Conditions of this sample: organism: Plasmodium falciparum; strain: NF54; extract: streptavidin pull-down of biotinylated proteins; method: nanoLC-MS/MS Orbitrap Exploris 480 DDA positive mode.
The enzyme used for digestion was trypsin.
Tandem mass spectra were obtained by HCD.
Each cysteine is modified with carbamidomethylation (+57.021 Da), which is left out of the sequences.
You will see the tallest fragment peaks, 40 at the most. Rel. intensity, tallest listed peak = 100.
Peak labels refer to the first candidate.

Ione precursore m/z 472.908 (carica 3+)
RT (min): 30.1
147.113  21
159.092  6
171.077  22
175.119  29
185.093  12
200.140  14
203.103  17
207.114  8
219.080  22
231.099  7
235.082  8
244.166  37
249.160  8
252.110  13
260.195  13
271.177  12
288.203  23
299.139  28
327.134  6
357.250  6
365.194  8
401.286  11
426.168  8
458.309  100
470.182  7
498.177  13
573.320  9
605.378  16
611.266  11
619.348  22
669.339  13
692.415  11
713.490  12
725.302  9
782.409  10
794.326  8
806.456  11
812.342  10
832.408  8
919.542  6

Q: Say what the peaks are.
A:
175.119  y1 +R
288.203  y2 +I
401.286  y3 +I
458.309  y4 +G
605.378  y5 +F
692.415  y6 +S
806.456  y7 +N
919.542  y8 +I
498.177  b4
611.266  b5 +I
725.302  b6 +N
812.342  b7 +S
271.177  y2-NH3
794.326  b7-H2O
219.080  a2
470.182  a4
252.110  int. NH
365.194  int. NHI

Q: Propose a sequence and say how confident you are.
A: DMNHINSFGIIR (0.99)

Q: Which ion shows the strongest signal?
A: Peak m/z 458.309 -> y4: the last 4 residues (GIIR), charge 1+.

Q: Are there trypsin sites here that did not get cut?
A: The peptide contains none.